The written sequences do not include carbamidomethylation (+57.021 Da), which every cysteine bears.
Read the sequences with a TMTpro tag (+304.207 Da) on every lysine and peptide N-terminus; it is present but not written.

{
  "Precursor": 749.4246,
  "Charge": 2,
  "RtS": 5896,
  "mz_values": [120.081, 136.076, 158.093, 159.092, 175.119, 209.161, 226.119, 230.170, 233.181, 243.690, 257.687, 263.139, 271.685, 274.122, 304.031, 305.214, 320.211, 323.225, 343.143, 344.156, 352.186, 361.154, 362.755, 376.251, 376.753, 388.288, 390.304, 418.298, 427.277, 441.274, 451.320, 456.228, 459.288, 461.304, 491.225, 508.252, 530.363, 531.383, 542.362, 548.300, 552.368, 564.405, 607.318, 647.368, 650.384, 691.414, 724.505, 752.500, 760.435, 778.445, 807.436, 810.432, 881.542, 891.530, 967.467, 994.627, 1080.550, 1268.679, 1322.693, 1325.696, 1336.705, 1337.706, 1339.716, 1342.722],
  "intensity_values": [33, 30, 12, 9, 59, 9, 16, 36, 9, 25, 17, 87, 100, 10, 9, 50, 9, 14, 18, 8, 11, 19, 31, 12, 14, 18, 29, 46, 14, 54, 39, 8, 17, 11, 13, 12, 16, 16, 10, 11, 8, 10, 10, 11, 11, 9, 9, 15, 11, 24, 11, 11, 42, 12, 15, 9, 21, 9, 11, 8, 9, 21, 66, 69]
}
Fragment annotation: 175.119 is y1; 305.214 is intact tag; 418.298 is b1; 120.081 is F immonium; 390.304 is a1; 778.445 is b4; 1080.550 is y9; 361.154 is int(ICS); 343.143 is int(ICS-18); 531.383 is b2; 967.467 is y8; 491.225 is y4-17; 158.093 is y1-17; 508.252 is y4; 891.530 is b5; 807.436 is y7; 760.435 is b4-18; 607.318 is y5; 691.414 is b3; 344.156 is y3-17
Rank 1: IICSIVFGER (0.99)
Mods: only the fixed ones | Molecular formula: C61[13C]7H113N15[15N]2O18S | Calculated mass: 1496.8346 Da | Precursor mass error: +0.0 ppm | Explained intensity: 31% | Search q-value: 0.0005 | Residues whose order the peaks leave open: F7-E9

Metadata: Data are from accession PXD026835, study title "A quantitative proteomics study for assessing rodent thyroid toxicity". In terms of species, the sample is from Rattus norvegicus. Conditions of this sample: strain: Wistar (RjHan:WI), male; material: liver; fraction: 1. Peptides were produced with trypsin as the protease. The fragmentation method was HCD, and the measurements were made on Q Exactive HF.